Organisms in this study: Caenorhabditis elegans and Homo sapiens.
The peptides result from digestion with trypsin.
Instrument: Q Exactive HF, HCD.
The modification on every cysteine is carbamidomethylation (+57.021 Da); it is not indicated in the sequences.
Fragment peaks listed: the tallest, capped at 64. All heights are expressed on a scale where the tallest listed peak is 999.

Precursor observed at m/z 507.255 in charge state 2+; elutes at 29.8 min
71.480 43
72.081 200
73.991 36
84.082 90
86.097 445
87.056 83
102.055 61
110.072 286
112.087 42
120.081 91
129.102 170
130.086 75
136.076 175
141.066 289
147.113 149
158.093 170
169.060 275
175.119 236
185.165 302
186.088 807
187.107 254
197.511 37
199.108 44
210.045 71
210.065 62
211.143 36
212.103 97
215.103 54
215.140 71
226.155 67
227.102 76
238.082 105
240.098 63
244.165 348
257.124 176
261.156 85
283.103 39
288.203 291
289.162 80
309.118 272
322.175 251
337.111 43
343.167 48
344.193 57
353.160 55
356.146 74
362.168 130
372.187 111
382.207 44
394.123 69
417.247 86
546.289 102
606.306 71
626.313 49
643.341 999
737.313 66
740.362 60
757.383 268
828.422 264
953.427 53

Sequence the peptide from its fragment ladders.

From precursor m/z 507.255 and charge 2+, the neutral mass comes to 1012.495 Da.

y ions, from the C-terminus, starting at water plus a proton (19.018):
y1 175.119: +156.101 = R
y2 288.203: +113.084 = L/I
y3 417.247: +129.044 = E
y4 546.289: +129.042 = E
y5 643.341: +97.052 = P
y6 757.383: +114.042 = N
y7 828.422: +71.039 = A
MH+ exceeds the last y ion by 185.08, corresponding to a gap (could be A + N, or G + Q, in either order)

Starting from a proton (1.007), the b series reads from the N-terminus:
b2 186.088: +185.081 = a gap (could be A + N, or G + Q, in either order)
b3 257.124: +71.036 = A

Reading, N- to C-terminus: [185.081]ANPEELR (unresolved stretches are given as masses). Mass does not tell L from I, so L stands for either.

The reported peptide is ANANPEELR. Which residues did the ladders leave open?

AN accounts for the 185.081 gap (calc. 185.080).
The whole peptide comes to 1012.494 Da, against 1012.495 measured.

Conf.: 99%
Ion assignments: y1 = 175.12; y2 = 288.20; y3 = 417.25; y4 = 546.29; y5 = 643.34; y5 2+ = 322.18; y6 = 757.38; y7 = 828.42; b2 = 186.09; b3 = 257.12; y5-NH3 = 626.31; y6-NH3 = 740.36; b2-NH3 = 169.06; b3-NH3 = 240.10; b4-H2O = 353.16; a2 = 158.09; PE-CO internal = 199.11; NP internal = 212.10; PE internal = 227.10; PEE internal = 356.15; imm L/I = 86.10; imm N = 87.06; imm E = 102.06; imm R-NH3 = 112.09